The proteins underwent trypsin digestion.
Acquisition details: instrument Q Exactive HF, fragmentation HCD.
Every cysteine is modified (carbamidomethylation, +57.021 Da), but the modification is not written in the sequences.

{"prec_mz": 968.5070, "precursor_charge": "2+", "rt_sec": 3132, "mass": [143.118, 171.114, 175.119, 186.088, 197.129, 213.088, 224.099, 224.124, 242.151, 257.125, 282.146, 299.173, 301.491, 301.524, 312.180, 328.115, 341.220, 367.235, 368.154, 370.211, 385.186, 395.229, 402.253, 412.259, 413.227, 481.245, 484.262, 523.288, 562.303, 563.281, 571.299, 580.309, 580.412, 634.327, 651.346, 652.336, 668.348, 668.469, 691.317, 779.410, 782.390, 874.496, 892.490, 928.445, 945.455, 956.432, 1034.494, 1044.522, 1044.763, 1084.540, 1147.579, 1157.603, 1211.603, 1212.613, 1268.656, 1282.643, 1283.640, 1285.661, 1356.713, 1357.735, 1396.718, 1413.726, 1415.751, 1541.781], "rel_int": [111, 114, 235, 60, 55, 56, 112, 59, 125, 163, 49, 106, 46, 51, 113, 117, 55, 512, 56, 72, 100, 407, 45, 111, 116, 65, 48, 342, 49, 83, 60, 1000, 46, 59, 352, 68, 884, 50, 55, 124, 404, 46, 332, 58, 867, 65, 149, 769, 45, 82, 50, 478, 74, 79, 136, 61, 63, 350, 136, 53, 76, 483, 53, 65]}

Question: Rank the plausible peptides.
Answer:
1. (pyro)-QLGLQGAQLVYNPSATHR (99%)

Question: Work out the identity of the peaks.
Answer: 580.309: b6+, 668.348: y6+, 945.455: y8+, 1044.522: y9+, 367.235: a4+, 1413.726: y13+, 1157.603: y10+, 395.229: b4+, 782.390: y7+, 651.346: b7+, 1285.661: y11+, 523.288: b5+, 892.490: b9+, 175.119: y1+, 257.125: int. QGA, 1356.713: y12+, 1268.656: b12+, 242.151: int. LQ, 779.410: b8+, 413.227: y3+, 171.114: int. LG, 312.180: y2+, 143.118: int. LG-CO, 412.259: int. LGLQ, 299.173: int. GLQ, 385.186: int. QGAQ, 563.281: b6-NH3+, 370.211: int. LQGA, 1541.781: y14+, 186.088: int. QG, 571.299: y5+, 197.129: a2+, 341.220: int. QLV, 282.146: b3+, 562.303: b6-H2O+, 484.262: y4+